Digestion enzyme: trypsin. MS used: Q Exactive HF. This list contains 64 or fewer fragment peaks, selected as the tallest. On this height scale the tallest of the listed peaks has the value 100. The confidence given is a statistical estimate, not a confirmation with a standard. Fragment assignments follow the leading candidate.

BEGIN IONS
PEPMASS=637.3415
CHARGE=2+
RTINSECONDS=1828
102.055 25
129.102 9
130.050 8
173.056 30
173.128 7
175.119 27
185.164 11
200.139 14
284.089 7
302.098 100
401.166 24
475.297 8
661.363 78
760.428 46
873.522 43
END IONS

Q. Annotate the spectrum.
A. 175.119 = y(1), 475.297 = y(4), 661.363 = y(6), 760.428 = y(7), 873.522 = y(8), 173.056 = b(2), 302.098 = b(3), 401.166 = b(4), 284.089 = b(3)-H2O, 200.139 = int(AK), 102.055 = imm. E

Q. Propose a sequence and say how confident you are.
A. DGEVLVGETAKR - 0.99

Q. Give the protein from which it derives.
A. Chaperone protein DnaK (dnaK, A0A4Y3QNS4, Microbacterium testaceum), residues 45 to 56 (other genes whose proteins hold it: 2).

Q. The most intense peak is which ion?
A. Peak m/z 302.098 -> b(3): the first 3 residues (DGE), charge 1+.